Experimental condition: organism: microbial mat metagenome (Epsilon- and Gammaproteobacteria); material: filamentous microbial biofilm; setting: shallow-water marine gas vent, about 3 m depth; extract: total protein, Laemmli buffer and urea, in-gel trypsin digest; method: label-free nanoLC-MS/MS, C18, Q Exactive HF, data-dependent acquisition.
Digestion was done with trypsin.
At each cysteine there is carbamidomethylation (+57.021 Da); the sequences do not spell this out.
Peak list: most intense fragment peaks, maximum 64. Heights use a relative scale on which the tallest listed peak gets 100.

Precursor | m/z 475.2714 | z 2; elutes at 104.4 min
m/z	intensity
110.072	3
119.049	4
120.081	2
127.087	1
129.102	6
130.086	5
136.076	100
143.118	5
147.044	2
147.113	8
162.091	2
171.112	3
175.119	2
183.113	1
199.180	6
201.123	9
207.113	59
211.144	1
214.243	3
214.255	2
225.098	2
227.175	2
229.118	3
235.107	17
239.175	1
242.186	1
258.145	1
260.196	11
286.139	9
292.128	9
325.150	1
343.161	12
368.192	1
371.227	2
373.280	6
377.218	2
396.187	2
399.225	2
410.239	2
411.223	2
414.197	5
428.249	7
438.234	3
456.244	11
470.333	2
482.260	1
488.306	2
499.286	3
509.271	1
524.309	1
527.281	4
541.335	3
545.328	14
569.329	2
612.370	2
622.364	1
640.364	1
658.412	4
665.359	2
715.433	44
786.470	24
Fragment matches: none made
Rank 1: unassigned
Neutral mass: 948.528 Da